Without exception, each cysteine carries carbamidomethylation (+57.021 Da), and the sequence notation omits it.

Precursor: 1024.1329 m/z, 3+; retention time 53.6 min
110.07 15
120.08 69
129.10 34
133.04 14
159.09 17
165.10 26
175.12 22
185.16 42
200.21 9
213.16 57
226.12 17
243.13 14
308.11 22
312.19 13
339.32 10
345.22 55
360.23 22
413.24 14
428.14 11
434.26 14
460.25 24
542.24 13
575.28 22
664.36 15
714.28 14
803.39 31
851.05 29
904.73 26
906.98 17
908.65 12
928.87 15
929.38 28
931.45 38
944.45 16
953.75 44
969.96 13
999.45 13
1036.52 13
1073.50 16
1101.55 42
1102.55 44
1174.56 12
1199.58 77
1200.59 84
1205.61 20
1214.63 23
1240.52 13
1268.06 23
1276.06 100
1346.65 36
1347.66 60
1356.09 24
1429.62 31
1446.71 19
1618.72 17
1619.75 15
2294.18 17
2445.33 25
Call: LVFCPQQAEDNKCEDIGIQIDDDGIR, carrying a sodium ion in place of a proton (+21.982 Da) at an undetermined site
How sure: probable
Protein's organism: Glycine max
Measured neutral mass: 3069.377 Da
Annotated peaks: 120.08 (immonium F), 133.04 (immonium C(cam)), 175.12 (y1), 185.16 (a2), 213.16 (b2), 226.12 (internal PQ), 308.11 (internal FC), 345.22 (y3), 360.23 (b3), 460.25 (y4), 575.28 (y5), 803.39 (y7), 928.87 (b15 2+), 929.38 (b15 2+ M+1), 931.45 (y8), 944.45 (b8), 999.45 (y17 2+), 1073.50 (b9), 1101.55 (y10), 1102.55 (y10 M+1), 1214.63 (y11), 1276.06 (y22 2+), 1356.09 (y23 2+), 1429.62 (y24 2+), 1618.72 (y14)

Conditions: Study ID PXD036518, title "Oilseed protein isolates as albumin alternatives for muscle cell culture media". The sample: organism: Glycine max; material: soybean protein isolate; extract: alkaline extraction, acid precipitation, soluble at pH 7.2, ultrafiltration 3 kDa. Proteins were digested with trypsin. The mass spectrometer used was Orbitrap Exploris 480, with HCD as the fragmentation method.